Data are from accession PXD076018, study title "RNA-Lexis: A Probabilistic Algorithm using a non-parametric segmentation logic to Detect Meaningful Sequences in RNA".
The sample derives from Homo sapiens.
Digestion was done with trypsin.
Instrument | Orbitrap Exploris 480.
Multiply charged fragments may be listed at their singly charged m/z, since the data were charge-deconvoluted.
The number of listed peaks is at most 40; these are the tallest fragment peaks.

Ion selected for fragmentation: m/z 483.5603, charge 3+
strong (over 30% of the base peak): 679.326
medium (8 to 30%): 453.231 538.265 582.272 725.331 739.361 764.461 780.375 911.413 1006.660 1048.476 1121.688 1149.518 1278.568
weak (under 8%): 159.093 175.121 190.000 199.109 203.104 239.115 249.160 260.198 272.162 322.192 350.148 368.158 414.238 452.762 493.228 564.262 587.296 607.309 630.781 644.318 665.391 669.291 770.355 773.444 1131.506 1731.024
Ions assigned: {"175.121": "y1 +R", "322.192": "y2 +F", "453.231": "y3 +M", "582.272": "y4 +E", "679.326": "y5 +P", "780.375": "y6 +T", "911.413": "y7 +M", "1048.476": "y8 +H", "1149.518": "y9 +T", "1278.568": "y10 +E", "538.265": "b4", "770.355": "b6 +MT", "564.262": "y4-H2O", "1131.506": "y9-H2O", "630.781": "y10-H2O++", "272.162": "a2", "199.109": "internal TP", "239.115": "internal TH", "350.148": "internal ETH-H2O", "368.158": "internal ETH"}
Hits:
  [Carbamidomethyl]-LETHMTPEMFR - 0.85
  something else - 0.15
PTMs: carbamidomethylation on the N-terminus
Calculated mass: 1447.6588 Da
Precursor mass error: +0.2 ppm
Backbone bonds with an ion: 10 of 10
Source protein: ATP-dependent RNA helicase A (DHX9, Q08211)
Observed mass: 1447.659 Da
Residues the ladder does not order: none